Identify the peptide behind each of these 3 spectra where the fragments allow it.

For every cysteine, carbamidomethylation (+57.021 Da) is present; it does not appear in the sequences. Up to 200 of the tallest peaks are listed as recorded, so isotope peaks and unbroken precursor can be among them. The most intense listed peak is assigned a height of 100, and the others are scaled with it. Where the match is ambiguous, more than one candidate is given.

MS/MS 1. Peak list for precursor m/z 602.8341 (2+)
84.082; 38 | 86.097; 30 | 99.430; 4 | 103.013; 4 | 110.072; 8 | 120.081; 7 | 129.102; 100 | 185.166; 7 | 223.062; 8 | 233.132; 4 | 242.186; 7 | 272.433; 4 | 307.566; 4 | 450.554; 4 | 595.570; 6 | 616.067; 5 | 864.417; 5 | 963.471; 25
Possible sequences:
1. LKVTDMAGLEK (prob. 0.60)
Precursor neutral mass: 1203.654 Da
Marked peaks: 84.082: immonium K-NH3; 86.097: immonium L/I; 129.102: y1-H2O; 242.186: b2; 864.417: y8; 963.471: y9

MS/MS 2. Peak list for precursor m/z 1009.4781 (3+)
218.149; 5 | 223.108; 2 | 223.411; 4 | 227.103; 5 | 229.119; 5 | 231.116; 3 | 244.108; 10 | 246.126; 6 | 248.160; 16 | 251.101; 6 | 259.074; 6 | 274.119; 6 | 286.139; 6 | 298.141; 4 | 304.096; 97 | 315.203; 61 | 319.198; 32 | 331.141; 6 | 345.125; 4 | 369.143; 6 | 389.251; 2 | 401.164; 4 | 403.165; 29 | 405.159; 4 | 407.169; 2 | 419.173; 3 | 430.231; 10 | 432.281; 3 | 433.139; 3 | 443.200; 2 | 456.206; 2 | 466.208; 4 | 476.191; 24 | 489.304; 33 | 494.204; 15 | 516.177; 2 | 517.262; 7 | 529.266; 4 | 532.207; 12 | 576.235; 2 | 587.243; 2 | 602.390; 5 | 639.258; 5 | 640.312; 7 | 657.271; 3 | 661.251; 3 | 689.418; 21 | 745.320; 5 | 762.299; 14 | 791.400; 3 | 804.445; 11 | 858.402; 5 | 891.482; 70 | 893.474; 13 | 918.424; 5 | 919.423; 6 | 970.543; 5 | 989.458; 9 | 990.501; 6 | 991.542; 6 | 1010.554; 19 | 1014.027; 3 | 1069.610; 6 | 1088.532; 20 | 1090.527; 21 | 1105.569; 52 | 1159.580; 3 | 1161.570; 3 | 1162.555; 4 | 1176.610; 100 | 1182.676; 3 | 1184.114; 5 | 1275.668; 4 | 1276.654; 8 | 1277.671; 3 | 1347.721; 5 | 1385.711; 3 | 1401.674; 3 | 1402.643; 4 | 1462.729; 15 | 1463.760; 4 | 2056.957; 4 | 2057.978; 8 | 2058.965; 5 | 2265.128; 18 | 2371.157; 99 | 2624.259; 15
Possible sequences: unidentified
Precursor neutral mass: 3025.412 Da

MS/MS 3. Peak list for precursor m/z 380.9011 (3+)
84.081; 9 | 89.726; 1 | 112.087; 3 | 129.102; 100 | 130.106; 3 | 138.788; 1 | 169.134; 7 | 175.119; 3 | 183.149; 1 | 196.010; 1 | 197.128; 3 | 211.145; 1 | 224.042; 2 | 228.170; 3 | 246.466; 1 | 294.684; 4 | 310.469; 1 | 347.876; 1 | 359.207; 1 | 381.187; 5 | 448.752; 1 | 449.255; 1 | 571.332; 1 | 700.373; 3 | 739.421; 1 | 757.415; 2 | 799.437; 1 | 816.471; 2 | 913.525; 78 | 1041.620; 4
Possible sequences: unidentified
Precursor neutral mass: 1139.681 Da

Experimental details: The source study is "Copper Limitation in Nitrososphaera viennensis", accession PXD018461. The material is from Nitrososphaera viennensis EN76. Proteins were cut into peptides with trypsin. Mass spectrometer: Q Exactive Plus. Note that fragments of known charge are reported as if singly charged.